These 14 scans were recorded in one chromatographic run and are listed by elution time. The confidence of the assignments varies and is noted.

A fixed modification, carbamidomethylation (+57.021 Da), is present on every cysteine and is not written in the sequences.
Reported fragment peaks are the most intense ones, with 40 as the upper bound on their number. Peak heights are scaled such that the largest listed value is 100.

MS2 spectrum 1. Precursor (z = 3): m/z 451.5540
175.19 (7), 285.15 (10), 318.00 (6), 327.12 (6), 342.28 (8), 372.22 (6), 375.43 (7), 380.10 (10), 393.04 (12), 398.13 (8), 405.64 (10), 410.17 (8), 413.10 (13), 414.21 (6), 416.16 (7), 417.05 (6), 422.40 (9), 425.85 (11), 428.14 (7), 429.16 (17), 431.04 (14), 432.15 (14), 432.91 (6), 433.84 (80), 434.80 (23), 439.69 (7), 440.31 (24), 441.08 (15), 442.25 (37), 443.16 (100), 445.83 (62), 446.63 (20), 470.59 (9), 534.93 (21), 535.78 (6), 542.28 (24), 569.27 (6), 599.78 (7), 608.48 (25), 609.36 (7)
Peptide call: HFLGNNQETHR
Posterior probability: 0.99
Competing matches: none
Ion assignments:
175.19 7 y(1)
285.15 10 b(2) or b(5)^2
318.00 6 ?
327.12 6 ?
342.28 8 b(6)^2
372.22 6 ?
375.43 7 ?
380.10 10 b(3)-H2O
393.04 12 y(6)^2
398.13 8 b(3)
405.64 10 ?
410.17 8 ?
413.10 13 y(3)
414.21 6 ?
416.16 7 ?
417.05 6 ?
422.40 9 ?
425.85 11 ?
428.14 7 ?
429.16 17 ?
431.04 14 ?
432.15 14 ?
432.91 6 ?
433.84 80 ?
434.80 23 ?
439.69 7 ?
440.31 24 ?
441.08 15 ?
442.25 37 ?
443.16 100 ?
445.83 62 prec-H2O^3
446.63 20 ?
470.59 9 b(8)^2
534.93 21 y(9)^2
535.78 6 ?
542.28 24 y(4)
569.27 6 b(5)
599.78 7 ?
608.48 25 y(10)^2
609.36 7 ?

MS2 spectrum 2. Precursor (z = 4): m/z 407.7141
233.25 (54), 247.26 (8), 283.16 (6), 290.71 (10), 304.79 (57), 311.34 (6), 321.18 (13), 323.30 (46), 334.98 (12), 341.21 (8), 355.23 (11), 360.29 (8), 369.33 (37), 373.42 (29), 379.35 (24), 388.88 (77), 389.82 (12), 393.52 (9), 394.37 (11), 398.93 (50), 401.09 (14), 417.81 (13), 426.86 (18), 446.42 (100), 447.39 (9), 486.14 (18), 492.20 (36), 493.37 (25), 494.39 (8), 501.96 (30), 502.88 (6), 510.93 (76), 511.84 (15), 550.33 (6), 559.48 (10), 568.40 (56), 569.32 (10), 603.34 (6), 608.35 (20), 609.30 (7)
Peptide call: GPKPLDEDMGEAIKK
Posterior probability: 0.99
Competing matches: none
Ion assignments:
233.25 54 ?
247.26 8 b(5)^2
283.16 6 b(3)
290.71 10 ?
304.79 57 b(6)^2
311.34 6 ?
321.18 13 ?
323.30 46 y(6)^2
334.98 12 ?
341.21 8 ?
355.23 11 ?
360.29 8 b(7)-H2O^2
369.33 37 b(7)^2
373.42 29 ?
379.35 24 ?
388.88 77 y(7)^2
389.82 12 ?
393.52 9 ?
394.37 11 ?
398.93 50 ?
401.09 14 ?
417.81 13 b(8)-H2O^2
426.86 18 b(8)^2
446.42 100 y(8)^2
447.39 9 ?
486.14 18 ?
492.20 36 b(9)^2 or y(13)^3
493.37 25 ?
494.39 8 ?
501.96 30 ?
502.88 6 ?
510.93 76 y(9)^2
511.84 15 ?
550.33 6 ?
559.48 10 ?
568.40 56 y(10)^2
569.32 10 ?
603.34 6 ?
608.35 20 b(6)
609.30 7 b(6) isotope

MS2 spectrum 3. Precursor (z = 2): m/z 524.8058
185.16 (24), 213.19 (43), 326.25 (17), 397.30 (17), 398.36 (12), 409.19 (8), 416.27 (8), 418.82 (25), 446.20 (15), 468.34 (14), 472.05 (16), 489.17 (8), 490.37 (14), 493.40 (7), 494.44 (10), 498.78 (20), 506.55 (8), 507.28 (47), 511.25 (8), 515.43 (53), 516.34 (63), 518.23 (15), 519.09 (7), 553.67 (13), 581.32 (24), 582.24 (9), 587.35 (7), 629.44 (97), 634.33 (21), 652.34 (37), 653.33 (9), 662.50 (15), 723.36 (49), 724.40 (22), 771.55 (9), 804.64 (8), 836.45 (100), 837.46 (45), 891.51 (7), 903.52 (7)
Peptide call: VLLAAYEAAK
Posterior probability: 0.90
Competing matches: none
Ion assignments:
185.16 24 a(2)
213.19 43 b(2)
326.25 17 b(3)
397.30 17 b(4)
398.36 12 ?
409.19 8 ?
416.27 8 ?
418.82 25 y(8)^2
446.20 15 ?
468.34 14 b(5)
472.05 16 ?
489.17 8 ?
490.37 14 ?
493.40 7 ?
494.44 10 ?
498.78 20 ?
506.55 8 ?
507.28 47 ?
511.25 8 ?
515.43 53 prec-H2O^2
516.34 63 ?
518.23 15 ?
519.09 7 ?
553.67 13 ?
581.32 24 y(5)
582.24 9 y(5) isotope
587.35 7 ?
629.44 97 ?
634.33 21 y(6)-H2O
652.34 37 y(6)
653.33 9 y(6) isotope
662.50 15 ?
723.36 49 y(7)
724.40 22 y(7) isotope
771.55 9 ?
804.64 8 ?
836.45 100 y(8)
837.46 45 y(8) isotope
891.51 7 ?
903.52 7 ?

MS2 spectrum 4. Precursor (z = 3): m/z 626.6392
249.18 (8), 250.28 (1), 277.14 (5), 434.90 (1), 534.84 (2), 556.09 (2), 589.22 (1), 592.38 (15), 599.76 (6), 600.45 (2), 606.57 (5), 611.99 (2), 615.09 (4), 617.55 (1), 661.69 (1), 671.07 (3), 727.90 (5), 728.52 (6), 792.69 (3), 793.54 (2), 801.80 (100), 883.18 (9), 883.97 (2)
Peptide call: LYFNETLEGHNADVQK
Posterior probability: 0.90
Competing matches: none
Ion assignments:
249.18 8 a(2)
250.28 1 ?
277.14 5 b(2)
434.90 1 ?
534.84 2 ?
556.09 2 ?
589.22 1 ?
592.38 15 ?
599.76 6 ?
600.45 2 ?
606.57 5 y(11)^2
611.99 2 ?
615.09 4 ?
617.55 1 ?
661.69 1 ?
671.07 3 y(12)^2
727.90 5 y(13)^2
728.52 6 ?
792.69 3 ?
793.54 2 ?
801.80 100 y(14)^2
883.18 9 y(15)^2
883.97 2 ?

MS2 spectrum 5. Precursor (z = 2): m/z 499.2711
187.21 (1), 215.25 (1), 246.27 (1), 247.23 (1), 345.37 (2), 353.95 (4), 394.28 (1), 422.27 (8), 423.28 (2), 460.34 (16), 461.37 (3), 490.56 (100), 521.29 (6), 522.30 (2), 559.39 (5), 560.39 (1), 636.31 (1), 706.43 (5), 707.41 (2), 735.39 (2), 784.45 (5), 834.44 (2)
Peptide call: QYFVDVVK
Posterior probability: 0.99
Competing matches: none
Ion assignments:
187.21 1 ?
215.25 1 ?
246.27 1 y(2)
247.23 1 ?
345.37 2 y(3)
353.95 4 y(6)^2
394.28 1 ?
422.27 8 b(3)-NH3
423.28 2 b(3)-NH3 isotope
460.34 16 y(4)
461.37 3 y(4) isotope
490.56 100 prec-H2O^2
521.29 6 b(4)-NH3
522.30 2 b(4)-NH3 isotope
559.39 5 y(5)
560.39 1 y(5) isotope
636.31 1 b(5)-NH3
706.43 5 y(6)
707.41 2 y(6) isotope
735.39 2 b(6)-NH3
784.45 5 ?
834.44 2 b(7)-NH3

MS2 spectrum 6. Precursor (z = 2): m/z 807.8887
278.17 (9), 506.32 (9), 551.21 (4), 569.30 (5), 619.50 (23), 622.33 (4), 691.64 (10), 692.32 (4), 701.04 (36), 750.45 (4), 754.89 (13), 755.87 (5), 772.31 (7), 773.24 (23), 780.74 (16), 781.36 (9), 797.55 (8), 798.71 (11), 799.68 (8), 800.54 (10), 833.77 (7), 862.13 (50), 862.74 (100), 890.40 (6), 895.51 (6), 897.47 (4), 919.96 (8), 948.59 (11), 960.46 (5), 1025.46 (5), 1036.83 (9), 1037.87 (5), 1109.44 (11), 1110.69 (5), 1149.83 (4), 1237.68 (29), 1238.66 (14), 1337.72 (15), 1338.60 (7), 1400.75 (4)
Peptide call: TLYPDKFEDIDMK
Posterior probability: 0.99
Competing matches: none
Ion assignments:
278.17 9 y(2)
506.32 9 y(4)
551.21 4 ?
569.30 5 ?
619.50 23 y(10)^2
622.33 4 ?
691.64 10 ?
692.32 4 ?
701.04 36 y(11)^2
750.45 4 y(6)
754.89 13 ?
755.87 5 ?
772.31 7 ?
773.24 23 ?
780.74 16 ?
781.36 9 ?
797.55 8 ?
798.71 11 prec-H2O^2
799.68 8 ?
800.54 10 ?
833.77 7 ?
862.13 50 ?
862.74 100 ?
890.40 6 ?
895.51 6 ?
897.47 4 y(7)
919.96 8 ?
948.59 11 ?
960.46 5 ?
1025.46 5 y(8)
1036.83 9 ?
1037.87 5 ?
1109.44 11 b(9)
1110.69 5 ?
1149.83 4 ?
1237.68 29 y(10)
1238.66 14 y(10) isotope
1337.72 15 b(11)
1338.60 7 b(11) isotope
1400.75 4 y(11)

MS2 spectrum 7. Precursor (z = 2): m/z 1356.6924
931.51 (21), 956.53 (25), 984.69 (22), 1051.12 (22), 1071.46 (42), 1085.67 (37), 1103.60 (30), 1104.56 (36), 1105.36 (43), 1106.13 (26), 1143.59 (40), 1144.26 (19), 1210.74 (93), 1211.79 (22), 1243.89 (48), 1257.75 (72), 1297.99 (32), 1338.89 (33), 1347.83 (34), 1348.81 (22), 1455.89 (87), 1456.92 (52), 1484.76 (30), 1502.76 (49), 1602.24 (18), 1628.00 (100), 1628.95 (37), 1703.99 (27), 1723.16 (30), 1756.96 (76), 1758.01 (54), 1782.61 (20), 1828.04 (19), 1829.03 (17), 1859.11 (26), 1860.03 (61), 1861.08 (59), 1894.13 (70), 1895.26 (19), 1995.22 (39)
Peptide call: IIAEYQTHEGDTGSPEVQIAILTAR
Posterior probability: 0.90
Competing matches: none
Ion assignments:
931.51 21 ?
956.53 25 b(8)
984.69 22 y(9)
1051.12 22 ?
1071.46 42 ?
1085.67 37 b(9)
1103.60 30 ?
1104.56 36 ?
1105.36 43 ?
1106.13 26 ?
1143.59 40 y(21)^2
1144.26 19 ?
1210.74 93 y(11)
1211.79 22 y(11) isotope
1243.89 48 y(23)^2
1257.75 72 b(11)
1297.99 32 y(12)
1338.89 33 ?
1347.83 34 prec-H2O^2
1348.81 22 ?
1455.89 87 y(14)
1456.92 52 y(14) isotope
1484.76 30 b(14)-H2O
1502.76 49 b(14)
1602.24 18 ?
1628.00 100 y(16)
1628.95 37 y(16) isotope
1703.99 27 ?
1723.16 30 ?
1756.96 76 y(17)
1758.01 54 y(17) isotope
1782.61 20 ?
1828.04 19 b(17)
1829.03 17 b(17) isotope
1859.11 26 ?
1860.03 61 ?
1861.08 59 ?
1894.13 70 y(18)
1895.26 19 y(18) isotope
1995.22 39 y(19)

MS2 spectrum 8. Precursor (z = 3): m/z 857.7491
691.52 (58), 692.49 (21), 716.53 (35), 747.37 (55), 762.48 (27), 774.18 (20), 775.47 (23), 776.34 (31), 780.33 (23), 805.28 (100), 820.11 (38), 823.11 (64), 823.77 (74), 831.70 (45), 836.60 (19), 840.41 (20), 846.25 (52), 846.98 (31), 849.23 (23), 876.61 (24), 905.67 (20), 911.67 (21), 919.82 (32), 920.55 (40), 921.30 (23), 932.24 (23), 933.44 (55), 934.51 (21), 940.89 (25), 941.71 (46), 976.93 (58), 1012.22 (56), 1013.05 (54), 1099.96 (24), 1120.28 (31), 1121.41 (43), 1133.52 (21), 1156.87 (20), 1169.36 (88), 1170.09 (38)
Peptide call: SFANEAIEEEKFNEGNAGFLNIK
Posterior probability: 0.99
Competing matches: none
Ion assignments:
691.52 58 y(6)
692.49 21 y(6) isotope
716.53 35 ?
747.37 55 ?
762.48 27 y(7)
774.18 20 ?
775.47 23 ?
776.34 31 ?
780.33 23 ?
805.28 100 ?
820.11 38 b(14)^2
823.11 64 ?
823.77 74 ?
831.70 45 ?
836.60 19 ?
840.41 20 ?
846.25 52 ?
846.98 31 ?
849.23 23 ?
876.61 24 y(8)
905.67 20 b(16)^2
911.67 21 ?
919.82 32 y(16)^2
920.55 40 ?
921.30 23 ?
932.24 23 ?
933.44 55 y(9)
934.51 21 y(9) isotope
940.89 25 b(17)^2
941.71 46 ?
976.93 58 y(17)^2
1012.22 56 y(18)^2
1013.05 54 ?
1099.96 24 b(20)^2
1120.28 31 b(10)
1121.41 43 ?
1133.52 21 y(20)^2
1156.87 20 b(21)^2
1169.36 88 y(21)^2
1170.09 38 ?

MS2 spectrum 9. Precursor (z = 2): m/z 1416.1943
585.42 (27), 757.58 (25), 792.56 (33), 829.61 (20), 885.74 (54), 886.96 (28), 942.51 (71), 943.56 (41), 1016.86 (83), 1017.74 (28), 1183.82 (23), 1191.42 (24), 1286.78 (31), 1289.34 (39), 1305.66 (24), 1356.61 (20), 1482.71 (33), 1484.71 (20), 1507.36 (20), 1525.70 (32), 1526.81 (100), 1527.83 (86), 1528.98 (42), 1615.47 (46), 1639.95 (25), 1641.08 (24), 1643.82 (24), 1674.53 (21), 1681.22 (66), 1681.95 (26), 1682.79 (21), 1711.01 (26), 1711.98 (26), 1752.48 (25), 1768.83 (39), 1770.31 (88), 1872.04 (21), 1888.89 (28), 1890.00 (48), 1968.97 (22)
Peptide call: VFESEEAAQEAINNDEINAGDVVVIR
Posterior probability: 0.65
Competing matches: VFESEEAAQEAINNDQINAGDVVVIR isolated at M+1 (0.25)
Ion assignments, taking the likeliest candidate:
585.42 27 y(5)
757.58 25 y(7)
792.56 33 b(7)
829.61 20 ?
885.74 54 ?
886.96 28 ?
942.51 71 y(9)
943.56 41 y(9) isotope
1016.86 83 ?
1017.74 28 ?
1183.82 23 ?
1191.42 24 b(11)
1286.78 31 b(12)-H2O
1289.34 39 ?
1305.66 24 ?
1356.61 20 ?
1482.71 33 ?
1484.71 20 ?
1507.36 20 ?
1525.70 32 ?
1526.81 100 ?
1527.83 86 y(14)
1528.98 42 y(14) isotope
1615.47 46 ?
1639.95 25 ?
1641.08 24 ?
1643.82 24 ?
1674.53 21 ?
1681.22 66 ?
1681.95 26 ?
1682.79 21 ?
1711.01 26 ?
1711.98 26 ?
1752.48 25 ?
1768.83 39 ?
1770.31 88 ?
1872.04 21 b(17)-H2O
1888.89 28 ?
1890.00 48 b(17)
1968.97 22 y(18)

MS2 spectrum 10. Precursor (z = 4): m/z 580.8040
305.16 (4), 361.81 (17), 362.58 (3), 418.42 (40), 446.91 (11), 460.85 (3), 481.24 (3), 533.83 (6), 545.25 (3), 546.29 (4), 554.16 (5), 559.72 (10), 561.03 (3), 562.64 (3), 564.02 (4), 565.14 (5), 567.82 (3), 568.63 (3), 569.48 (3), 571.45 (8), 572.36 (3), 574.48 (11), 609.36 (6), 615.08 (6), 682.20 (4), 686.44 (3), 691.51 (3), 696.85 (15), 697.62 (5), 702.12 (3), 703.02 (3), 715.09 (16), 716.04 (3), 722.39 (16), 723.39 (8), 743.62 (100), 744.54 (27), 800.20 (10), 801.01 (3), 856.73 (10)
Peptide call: HFPVQLLGGMVLHEGNIAEMK
Posterior probability: 0.90
Competing matches: none
Ion assignments:
305.16 4 ?
361.81 17 b(6)^2
362.58 3 ?
418.42 40 b(7)^2
446.91 11 b(8)^2
460.85 3 ?
481.24 3 b(4)
533.83 6 ?
545.25 3 ?
546.29 4 ?
554.16 5 ?
559.72 10 ?
561.03 3 ?
562.64 3 ?
564.02 4 ?
565.14 5 ?
567.82 3 ?
568.63 3 ?
569.48 3 ?
571.45 8 ?
572.36 3 ?
574.48 11 ?
609.36 6 b(5)
615.08 6 ?
682.20 4 ?
686.44 3 y(12)^2
691.51 3 ?
696.85 15 ?
697.62 5 ?
702.12 3 ?
703.02 3 ?
715.09 16 y(13)^2
716.04 3 ?
722.39 16 b(6)
723.39 8 b(6) isotope
743.62 100 y(14)^2
744.54 27 ?
800.20 10 y(15)^2
801.01 3 ?
856.73 10 y(16)^2 or b(16)-H2O^2

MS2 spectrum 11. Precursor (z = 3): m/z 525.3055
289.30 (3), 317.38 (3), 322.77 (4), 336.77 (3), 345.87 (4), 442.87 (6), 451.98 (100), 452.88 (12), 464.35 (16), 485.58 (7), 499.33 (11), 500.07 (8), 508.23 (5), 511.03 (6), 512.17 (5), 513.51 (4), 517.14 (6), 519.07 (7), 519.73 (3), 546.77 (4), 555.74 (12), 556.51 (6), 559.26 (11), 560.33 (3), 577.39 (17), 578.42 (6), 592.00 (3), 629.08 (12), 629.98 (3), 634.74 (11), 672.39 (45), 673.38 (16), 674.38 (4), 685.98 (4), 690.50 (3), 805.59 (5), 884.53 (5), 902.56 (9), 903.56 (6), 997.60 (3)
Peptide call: KLAMDIPDIIFIGK
Posterior probability: 0.99
Competing matches: none
Ion assignments:
289.30 3 y(5)^2
317.38 3 y(3)
322.77 4 ?
336.77 3 ?
345.87 4 y(6)^2
442.87 6 ?
451.98 100 y(8)^2
452.88 12 ?
464.35 16 y(4)
485.58 7 ?
499.33 11 b(9)^2 or y(9)-H2O^2
500.07 8 ?
508.23 5 ?
511.03 6 ?
512.17 5 ?
513.51 4 ?
517.14 6 ?
519.07 7 ?
519.73 3 ?
546.77 4 ?
555.74 12 b(10)^2
556.51 6 ?
559.26 11 b(5)
560.33 3 ?
577.39 17 y(5)
578.42 6 y(5) isotope
592.00 3 ?
629.08 12 ?
629.98 3 ?
634.74 11 ?
672.39 45 b(6)
673.38 16 b(6) isotope
674.38 4 ?
685.98 4 b(12)^2
690.50 3 y(6)
805.59 5 y(7)
884.53 5 b(8)
902.56 9 y(8)
903.56 6 y(8) isotope
997.60 3 b(9)

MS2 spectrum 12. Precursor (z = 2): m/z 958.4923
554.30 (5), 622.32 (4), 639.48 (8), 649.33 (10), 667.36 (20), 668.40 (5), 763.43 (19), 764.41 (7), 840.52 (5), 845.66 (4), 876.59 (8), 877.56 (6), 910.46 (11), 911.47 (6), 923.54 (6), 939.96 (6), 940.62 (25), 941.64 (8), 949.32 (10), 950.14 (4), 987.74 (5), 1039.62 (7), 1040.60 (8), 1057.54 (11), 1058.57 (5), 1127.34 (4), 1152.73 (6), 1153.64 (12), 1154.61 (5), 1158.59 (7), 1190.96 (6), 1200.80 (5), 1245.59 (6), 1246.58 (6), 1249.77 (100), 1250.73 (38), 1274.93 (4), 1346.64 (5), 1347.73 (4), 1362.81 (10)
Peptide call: FYGGEIPLYISETSALR
Posterior probability: 0.90
Competing matches: none
Ion assignments:
554.30 5 b(5)
622.32 4 ?
639.48 8 a(6)
649.33 10 b(6)-H2O
667.36 20 b(6)
668.40 5 b(6) isotope
763.43 19 y(7)
764.41 7 b(7)
840.52 5 ?
845.66 4 ?
876.59 8 y(8)
877.56 6 ?
910.46 11 ?
911.47 6 ?
923.54 6 ?
939.96 6 ?
940.62 25 ?
941.64 8 ?
949.32 10 prec-H2O^2
950.14 4 ?
987.74 5 ?
1039.62 7 y(9)
1040.60 8 b(9)
1057.54 11 ?
1058.57 5 ?
1127.34 4 ?
1152.73 6 y(10)
1153.64 12 b(10)
1154.61 5 b(10) isotope
1158.59 7 ?
1190.96 6 ?
1200.80 5 ?
1245.59 6 ?
1246.58 6 ?
1249.77 100 y(11)
1250.73 38 y(11) isotope
1274.93 4 ?
1346.64 5 ?
1347.73 4 ?
1362.81 10 y(12)

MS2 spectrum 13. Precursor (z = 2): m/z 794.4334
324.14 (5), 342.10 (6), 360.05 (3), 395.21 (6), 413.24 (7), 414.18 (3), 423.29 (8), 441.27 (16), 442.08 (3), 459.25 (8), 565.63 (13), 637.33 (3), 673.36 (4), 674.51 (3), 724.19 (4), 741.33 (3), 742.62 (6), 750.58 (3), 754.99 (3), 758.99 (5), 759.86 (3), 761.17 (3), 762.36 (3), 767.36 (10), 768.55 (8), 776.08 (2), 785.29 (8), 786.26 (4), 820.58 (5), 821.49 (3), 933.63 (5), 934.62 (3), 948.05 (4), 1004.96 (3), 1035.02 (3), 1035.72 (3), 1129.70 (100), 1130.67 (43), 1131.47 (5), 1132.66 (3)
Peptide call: EETVPVLFNALVEK
Posterior probability: 0.90
Competing matches: none
Ion assignments:
324.14 5 ?
342.10 6 b(3)-H2O
360.05 3 b(3)
395.21 6 ?
413.24 7 ?
414.18 3 ?
423.29 8 ?
441.27 16 b(4)-H2O
442.08 3 b(4)-H2O isotope
459.25 8 b(4)
565.63 13 y(10)^2
637.33 3 b(6)-H2O
673.36 4 y(6)
674.51 3 ?
724.19 4 ?
741.33 3 ?
742.62 6 ?
750.58 3 b(7)-H2O
754.99 3 ?
758.99 5 ?
759.86 3 ?
761.17 3 ?
762.36 3 ?
767.36 10 ?
768.55 8 ?
776.08 2 ?
785.29 8 prec-H2O^2
786.26 4 ?
820.58 5 y(7)
821.49 3 y(7) isotope
933.63 5 y(8)
934.62 3 y(8) isotope
948.05 4 ?
1004.96 3 ?
1035.02 3 ?
1035.72 3 ?
1129.70 100 y(10)
1130.67 43 y(10) isotope
1131.47 5 ?
1132.66 3 ?

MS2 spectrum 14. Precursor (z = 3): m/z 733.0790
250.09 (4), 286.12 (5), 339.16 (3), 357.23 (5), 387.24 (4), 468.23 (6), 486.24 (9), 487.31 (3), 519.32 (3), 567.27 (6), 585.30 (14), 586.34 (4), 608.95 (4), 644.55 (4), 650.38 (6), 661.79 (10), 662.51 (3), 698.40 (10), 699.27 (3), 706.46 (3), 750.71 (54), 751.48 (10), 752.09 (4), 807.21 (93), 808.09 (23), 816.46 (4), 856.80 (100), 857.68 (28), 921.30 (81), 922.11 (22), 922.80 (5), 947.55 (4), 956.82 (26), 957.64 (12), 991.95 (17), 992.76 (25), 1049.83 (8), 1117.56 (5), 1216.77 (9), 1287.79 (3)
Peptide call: VDAAEVLPAVAALGFIDELKR
Posterior probability: 0.90
Competing matches: none
Ion assignments:
250.09 4 ?
286.12 5 b(3)
339.16 3 b(4)-H2O
357.23 5 b(4)
387.24 4 y(6)^2
468.23 6 b(5)-H2O
486.24 9 b(5)
487.31 3 b(5) isotope
519.32 3 ?
567.27 6 b(6)-H2O
585.30 14 b(6)
586.34 4 b(6) isotope
608.95 4 ?
644.55 4 ?
650.38 6 ?
661.79 10 y(19)^3
662.51 3 ?
698.40 10 b(7)
699.27 3 b(7) isotope
706.46 3 ?
750.71 54 y(14)^2
751.48 10 ?
752.09 4 ?
807.21 93 y(15)^2
808.09 23 ?
816.46 4 ?
856.80 100 y(16)^2
857.68 28 ?
921.30 81 y(17)^2
922.11 22 ?
922.80 5 ?
947.55 4 ?
956.82 26 y(18)^2
957.64 12 ?
991.95 17 y(19)^2
992.76 25 ?
1049.83 8 y(20)^2
1117.56 5 ?
1216.77 9 ?
1287.79 3 ?

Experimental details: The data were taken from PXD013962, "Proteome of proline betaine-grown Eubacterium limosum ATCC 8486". The biological source of the sample is Eubacterium limosum. The sample: strain: ATCC 8486; material: cells; medium: defined medium with 50 mM proline betaine; treatment: growth substrate proline betaine. The proteins had been digested by trypsin. Instrument used: Orbitrap Fusion. MS2 resolution: low (0.5 m/z tolerance).